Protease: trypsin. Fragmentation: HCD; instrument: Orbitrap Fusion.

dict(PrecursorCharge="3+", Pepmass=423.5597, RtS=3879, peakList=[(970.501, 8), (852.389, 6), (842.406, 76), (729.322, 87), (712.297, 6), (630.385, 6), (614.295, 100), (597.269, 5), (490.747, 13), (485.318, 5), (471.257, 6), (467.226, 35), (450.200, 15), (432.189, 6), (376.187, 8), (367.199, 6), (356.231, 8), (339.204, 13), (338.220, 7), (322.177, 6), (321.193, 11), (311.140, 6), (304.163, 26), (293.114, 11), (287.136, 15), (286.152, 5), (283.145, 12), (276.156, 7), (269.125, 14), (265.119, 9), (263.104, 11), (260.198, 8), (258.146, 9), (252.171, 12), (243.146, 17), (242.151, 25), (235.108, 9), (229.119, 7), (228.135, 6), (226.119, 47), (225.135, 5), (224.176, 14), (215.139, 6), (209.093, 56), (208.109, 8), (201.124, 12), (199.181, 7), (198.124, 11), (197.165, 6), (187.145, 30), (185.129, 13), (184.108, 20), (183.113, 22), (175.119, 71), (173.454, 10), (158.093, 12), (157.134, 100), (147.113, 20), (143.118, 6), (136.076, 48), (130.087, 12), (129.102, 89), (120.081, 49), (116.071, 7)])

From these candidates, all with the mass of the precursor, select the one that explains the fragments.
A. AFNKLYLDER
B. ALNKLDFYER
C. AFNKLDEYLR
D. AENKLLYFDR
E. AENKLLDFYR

(B)
Matched fragment ions of the b and y series: 2 for A, 8 for B, 1 for C, 1 for D and 1 for E.

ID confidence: secure, 99%
Annotation: 175.119 y1+ | 304.163 y2+ | 467.226 y3+ | 614.295 y4+ | 729.322 y5+ | 842.406 y6+ | 970.501 y7+ | 185.129 b2+ | 158.093 y1-NH3+ | 286.152 y2-H2O+ | 287.136 y2-NH3+ | 450.200 y3-NH3+ | 597.269 y4-NH3+ | 712.297 y5-NH3+ | 157.134 a2+ | 201.124 internal LD-CO | 228.135 internal LN | 229.119 internal LD | 235.108 internal DF-CO | 243.146 internal NK | 263.104 internal DF | 265.119 internal YE-CO | 283.145 internal FY-CO | 293.114 internal YE | 311.140 internal FY | 356.231 internal LNK | 376.187 internal LDF | 471.257 internal NKLD | 120.081 F immonium | 136.076 Y immonium